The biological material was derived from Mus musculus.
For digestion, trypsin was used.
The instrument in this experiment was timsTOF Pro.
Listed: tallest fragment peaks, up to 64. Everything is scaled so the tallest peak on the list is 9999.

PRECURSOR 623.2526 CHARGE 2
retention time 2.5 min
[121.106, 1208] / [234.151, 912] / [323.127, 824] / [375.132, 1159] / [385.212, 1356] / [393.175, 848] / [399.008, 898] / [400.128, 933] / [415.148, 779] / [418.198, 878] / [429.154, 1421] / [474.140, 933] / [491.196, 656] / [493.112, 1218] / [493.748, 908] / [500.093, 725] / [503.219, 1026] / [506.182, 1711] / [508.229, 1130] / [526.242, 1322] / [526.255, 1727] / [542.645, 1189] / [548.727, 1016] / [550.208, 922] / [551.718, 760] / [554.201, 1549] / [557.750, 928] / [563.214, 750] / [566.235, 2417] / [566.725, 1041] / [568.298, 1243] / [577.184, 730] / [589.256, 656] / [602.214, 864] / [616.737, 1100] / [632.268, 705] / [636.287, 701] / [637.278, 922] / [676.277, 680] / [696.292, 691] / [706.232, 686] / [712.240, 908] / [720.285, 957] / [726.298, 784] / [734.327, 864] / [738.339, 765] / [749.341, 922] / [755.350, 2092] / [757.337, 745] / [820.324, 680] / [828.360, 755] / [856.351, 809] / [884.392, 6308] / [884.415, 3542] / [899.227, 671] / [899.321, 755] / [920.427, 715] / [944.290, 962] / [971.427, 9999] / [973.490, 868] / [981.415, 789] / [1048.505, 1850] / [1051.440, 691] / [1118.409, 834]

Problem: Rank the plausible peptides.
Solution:
1) NC(+57.02)SETQYESK (very strong, 99%)

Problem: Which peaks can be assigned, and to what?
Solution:
* 526.255 = y(4)
* 755.350 = y(6)
* 884.392 = y(7)
* 971.427 = y(8)
* 566.235 = y(9)++
* 636.287 = y(5)-H2O
* 637.278 = y(5)-NH3
* 738.339 = y(6)-NH3
* 393.175 = int. TQY

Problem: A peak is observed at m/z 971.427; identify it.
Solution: m/z 971.427 is y(8): the last 8 residues (SETQYESK), charge 1+.

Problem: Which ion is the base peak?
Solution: The ion at m/z 971.427 is y(8), corresponding to the last 8 residues (SETQYESK), charge 1+.

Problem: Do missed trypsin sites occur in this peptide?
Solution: There are none.

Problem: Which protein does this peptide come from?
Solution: 14-3-3 protein gamma (Ywhag, P61982), residues 111 to 120.